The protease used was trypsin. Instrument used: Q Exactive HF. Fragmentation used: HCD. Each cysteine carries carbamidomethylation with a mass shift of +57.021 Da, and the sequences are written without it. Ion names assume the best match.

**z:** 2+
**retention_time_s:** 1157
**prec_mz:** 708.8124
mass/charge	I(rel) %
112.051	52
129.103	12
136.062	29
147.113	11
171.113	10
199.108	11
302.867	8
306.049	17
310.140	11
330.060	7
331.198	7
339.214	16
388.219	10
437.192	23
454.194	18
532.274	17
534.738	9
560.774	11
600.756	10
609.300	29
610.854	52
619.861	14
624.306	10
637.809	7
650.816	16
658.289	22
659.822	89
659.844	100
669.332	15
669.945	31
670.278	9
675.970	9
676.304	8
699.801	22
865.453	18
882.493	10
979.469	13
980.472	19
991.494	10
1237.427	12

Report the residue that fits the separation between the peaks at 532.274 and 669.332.
A gap of 137.058 fits histidine (H), residue mass 137.059.

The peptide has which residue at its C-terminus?
Lysine (K).

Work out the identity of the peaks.
147.11: y1+ +K
331.20: y3+ +PS
388.22: y4+ +G
532.27: y6+ +GS
669.33: y7+ +H
865.45: y9+ +PV
658.29: y13++
199.11: b2+ +TP
129.10: y1-H2O+
991.49: y11-H3PO4+
560.77: y12-H3PO4++
600.76: y12-H2O++
609.30: y13-H3PO4++
310.14: b3-H2O+
454.19: b5-H3PO4+
171.11: a2+
659.82: p-H3PO4++
699.80: p-H2O++

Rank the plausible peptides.
TPEGS(ph)PVHGSGPSK, probability 99%